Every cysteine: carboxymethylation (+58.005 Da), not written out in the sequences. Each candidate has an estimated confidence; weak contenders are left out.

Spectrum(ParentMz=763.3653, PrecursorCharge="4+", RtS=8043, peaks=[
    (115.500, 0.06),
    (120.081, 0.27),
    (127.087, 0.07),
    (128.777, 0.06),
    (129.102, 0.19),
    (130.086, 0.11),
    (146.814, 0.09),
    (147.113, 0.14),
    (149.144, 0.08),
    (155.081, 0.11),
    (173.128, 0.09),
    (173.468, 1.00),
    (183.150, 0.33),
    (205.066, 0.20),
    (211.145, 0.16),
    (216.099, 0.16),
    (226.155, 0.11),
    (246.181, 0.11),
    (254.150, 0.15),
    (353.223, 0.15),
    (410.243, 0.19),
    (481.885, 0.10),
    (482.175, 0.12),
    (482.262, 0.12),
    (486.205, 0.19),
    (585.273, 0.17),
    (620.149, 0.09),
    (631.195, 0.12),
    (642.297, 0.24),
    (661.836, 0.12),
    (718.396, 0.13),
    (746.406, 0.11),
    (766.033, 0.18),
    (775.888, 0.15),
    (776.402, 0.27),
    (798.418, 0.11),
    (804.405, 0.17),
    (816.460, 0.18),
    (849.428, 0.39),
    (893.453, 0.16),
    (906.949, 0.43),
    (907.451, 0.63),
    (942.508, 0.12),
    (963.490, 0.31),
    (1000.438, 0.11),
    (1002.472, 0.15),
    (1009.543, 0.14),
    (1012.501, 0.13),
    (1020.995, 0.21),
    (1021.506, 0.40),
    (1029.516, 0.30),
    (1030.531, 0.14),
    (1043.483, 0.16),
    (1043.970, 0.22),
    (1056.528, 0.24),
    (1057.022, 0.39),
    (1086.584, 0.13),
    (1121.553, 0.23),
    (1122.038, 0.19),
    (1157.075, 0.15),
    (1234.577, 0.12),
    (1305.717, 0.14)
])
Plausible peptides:
1) CAPGVVGPAEADIDFDIIRNDNDTFTVK (0.90)
Monoisotopic mass: 3049.4339 Da
Error: -0.6 ppm
Intensity explained: 41%
Measured neutral mass: 3049.432 Da
Fragment annotation:
907.451 → y15(2+) M+1
906.949 → y15(2+)
1057.022 → y18(2+) M+1
849.428 → y14(2+)
963.490 → y16(2+)
120.081 → imm F
642.297 → b7
1056.528 → y18(2+)
1020.995 → y17(2+)
205.066 → a2
410.243 → internal-PGVVG
486.205 → b5
129.102 → y1-H2O
585.273 → b6
254.150 → internal-PGV
775.888 → y13(2+)
147.113 → y1
1012.501 → y17-NH3(2+)
661.836 → y11(2+)
246.181 → y2
130.086 → y1-NH3

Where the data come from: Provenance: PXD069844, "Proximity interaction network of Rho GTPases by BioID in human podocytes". Species of origin: Homo sapiens. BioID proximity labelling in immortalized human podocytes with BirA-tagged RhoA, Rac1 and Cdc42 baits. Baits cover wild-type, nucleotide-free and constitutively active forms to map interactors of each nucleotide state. Sample details: material: immortalized podocytes, streptavidin pulldown; treatment: BioID bait Cdc42; genotype: wild type. enzyme=trypsin. The instrument was Orbitrap Fusion.